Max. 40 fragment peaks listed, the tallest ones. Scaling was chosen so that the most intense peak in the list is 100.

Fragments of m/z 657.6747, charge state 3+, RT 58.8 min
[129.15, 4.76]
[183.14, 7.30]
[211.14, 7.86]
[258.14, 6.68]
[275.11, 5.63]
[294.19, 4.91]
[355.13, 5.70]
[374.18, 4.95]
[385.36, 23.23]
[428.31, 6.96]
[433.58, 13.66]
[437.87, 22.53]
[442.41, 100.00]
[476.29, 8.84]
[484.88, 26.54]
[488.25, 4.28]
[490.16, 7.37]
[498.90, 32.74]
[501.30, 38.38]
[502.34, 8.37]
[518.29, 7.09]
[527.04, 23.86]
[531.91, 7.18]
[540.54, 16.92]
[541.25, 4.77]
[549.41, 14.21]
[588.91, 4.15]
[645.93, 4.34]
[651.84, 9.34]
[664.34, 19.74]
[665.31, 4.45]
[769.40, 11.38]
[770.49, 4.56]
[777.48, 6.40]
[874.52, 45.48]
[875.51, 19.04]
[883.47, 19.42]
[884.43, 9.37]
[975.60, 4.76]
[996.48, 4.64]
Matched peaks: y2 +QK at 275.11 | y4 +PE at 501.30 | y5 +Y at 664.34 | y6 +L at 777.48 | y7 +P at 874.52 | y7++ at 437.87 | y8 +T at 975.60 | y8++ at 488.25 | b2 +HR at 294.19 | b6 at 769.40 | b6++ at 385.36 | b7 +N at 883.47 | b7++ at 442.41 | b8 +L at 996.48 | b8++ at 498.90 | b9++ +T at 549.41 | y1-H2O at 129.15 | y2-NH3 at 258.14 | b9-H2O++ at 540.54 | b10-H2O++ at 588.91 | parent-H2O+++ at 651.84 | y4 isotope at 502.34 | y5 isotope at 665.31 | b6 isotope at 770.49 | y7 isotope at 875.51 | b7 isotope at 884.43
Top candidate: HRVNFDNLTPLYPEQK
Estimated confidence: 0.99
Could also be: -
Calculated mass: 1970.0010 Da; Intensity explained: 77%; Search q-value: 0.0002; Observed mass: 1970.002 Da

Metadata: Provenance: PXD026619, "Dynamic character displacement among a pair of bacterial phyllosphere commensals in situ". Species in the dataset: Rhizobium sp. Leaf68 and Sphingomonas sp. Leaf257. Peptides were produced with trypsin as the protease. Recorded with HCD fragmentation (instrument: Orbitrap Fusion). Expect fragment mass errors of up to 0.5 m/z.